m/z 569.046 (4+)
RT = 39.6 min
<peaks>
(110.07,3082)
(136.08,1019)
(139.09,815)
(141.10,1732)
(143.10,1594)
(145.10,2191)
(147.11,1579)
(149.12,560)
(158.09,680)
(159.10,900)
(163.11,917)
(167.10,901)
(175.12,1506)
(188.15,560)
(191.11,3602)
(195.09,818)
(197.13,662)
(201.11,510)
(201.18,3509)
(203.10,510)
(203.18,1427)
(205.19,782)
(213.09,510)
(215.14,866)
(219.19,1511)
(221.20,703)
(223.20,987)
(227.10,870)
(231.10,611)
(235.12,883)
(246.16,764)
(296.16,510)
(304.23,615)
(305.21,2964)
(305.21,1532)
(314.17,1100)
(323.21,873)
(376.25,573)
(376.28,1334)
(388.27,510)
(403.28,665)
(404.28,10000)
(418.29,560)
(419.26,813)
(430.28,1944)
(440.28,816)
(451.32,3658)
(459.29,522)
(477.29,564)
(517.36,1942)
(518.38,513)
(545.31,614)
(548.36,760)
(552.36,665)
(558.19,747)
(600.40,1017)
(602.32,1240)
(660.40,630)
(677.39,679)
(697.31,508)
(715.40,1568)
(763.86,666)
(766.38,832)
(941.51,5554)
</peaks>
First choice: (+304.21)-VLTEDEM(+15.99)GHPEIGDAIAR - highly likely, 90%
Elemental formula: C89[13C]7H157N26[15N]O34S; Theoretical neutral mass: 2272.1312 Da; Cleavages seen: 10 of 17; Protein match: Farnesyl pyrophosphate synthase (FDPS, P14324); Location: 93-110; Measured neutral mass: 2272.155 Da; Order not shown by the fragments: T3-E4, D5-H9, P10-E11, A15-I16
Peak annotations: {"imm(H)": 110.07, "y_1-NH3": 158.09, "y_1": 175.12, "y_2": 246.16, "whole tag": 305.21, "a_1": 376.28, "b_1": 404.28, "y_4": 430.28, "b_2": 517.36, "y_5": 545.31, "b_3-H2O": 600.40, "y_6": 602.32, "y_7": 715.40, "y_14 2+": 763.86, "y_9": 941.51}

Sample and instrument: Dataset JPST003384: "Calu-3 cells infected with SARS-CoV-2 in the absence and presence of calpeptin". Sample source (organism): Homo sapiens. The sample: strain: Calu-3; material: cells. Proteins were digested with trypsin. The measurements were made on TripleTOF 5600.